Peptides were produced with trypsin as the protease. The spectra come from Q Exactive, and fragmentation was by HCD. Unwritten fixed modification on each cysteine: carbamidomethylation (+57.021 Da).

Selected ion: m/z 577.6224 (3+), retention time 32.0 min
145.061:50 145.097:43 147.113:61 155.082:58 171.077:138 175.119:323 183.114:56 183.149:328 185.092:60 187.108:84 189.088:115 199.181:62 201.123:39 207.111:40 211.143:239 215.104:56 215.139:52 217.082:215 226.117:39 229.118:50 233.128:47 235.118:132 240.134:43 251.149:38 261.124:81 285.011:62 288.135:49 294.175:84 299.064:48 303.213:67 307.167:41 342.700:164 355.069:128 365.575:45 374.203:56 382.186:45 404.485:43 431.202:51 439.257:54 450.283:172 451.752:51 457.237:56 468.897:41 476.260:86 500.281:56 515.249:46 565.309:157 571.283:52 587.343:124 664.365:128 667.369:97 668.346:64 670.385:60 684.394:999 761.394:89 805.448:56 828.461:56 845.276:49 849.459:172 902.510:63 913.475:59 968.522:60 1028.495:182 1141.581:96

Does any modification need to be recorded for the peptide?
None to report.

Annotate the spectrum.
175.119 y1, 303.213 y2, 450.283 y3, 587.343 y4, 294.175 y4++, 684.394 y5, 342.700 y5++, 913.475 y7, 457.237 y7++, 1028.495 y8, 1141.581 y9, 571.283 y9++, 217.082 b2, 667.369 y5-NH3, 189.088 a2, 183.149 int. PL-CO, 201.123 int. ID-CO, 211.143 int. PL, 229.118 int. ID, 233.128 int. YP-CO, 235.118 int. PH, 261.124 int. YP, 382.186 int. PHF, 439.257 int. PLID

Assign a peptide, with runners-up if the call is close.
TDYPLIDNDPHFKR, confident

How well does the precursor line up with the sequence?
The deviation from the calculated m/z of 577.6214 is +1.7 ppm.

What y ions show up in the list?
y1, y2, y3, y4, y5, y7, y8 and y9.